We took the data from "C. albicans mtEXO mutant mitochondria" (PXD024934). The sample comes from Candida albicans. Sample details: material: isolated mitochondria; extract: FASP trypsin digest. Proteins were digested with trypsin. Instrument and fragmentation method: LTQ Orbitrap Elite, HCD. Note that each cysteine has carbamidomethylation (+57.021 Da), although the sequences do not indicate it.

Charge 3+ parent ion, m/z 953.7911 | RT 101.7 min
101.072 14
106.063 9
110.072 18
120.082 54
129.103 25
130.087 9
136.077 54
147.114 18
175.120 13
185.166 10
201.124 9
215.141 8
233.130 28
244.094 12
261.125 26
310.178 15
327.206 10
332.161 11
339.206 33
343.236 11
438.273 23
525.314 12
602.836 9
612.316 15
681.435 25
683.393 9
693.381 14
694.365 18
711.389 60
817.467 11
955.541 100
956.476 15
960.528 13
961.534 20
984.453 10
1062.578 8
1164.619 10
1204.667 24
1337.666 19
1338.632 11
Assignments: [(147.114, "y1 +K"), (310.178, "y2 +Y"), (261.125, "b2 +YP"), (129.103, "y1-H2O"), (130.087, "y1-NH3"), (233.130, "a2"), (332.161, "internal-PYA"), (101.072, "imm Q"), (110.072, "imm H"), (120.082, "imm F"), (136.077, "imm Y")]
Assignment: YPYATSIFQQGFNNHVIHSETDYK 0.60; alternatively none of these 0.40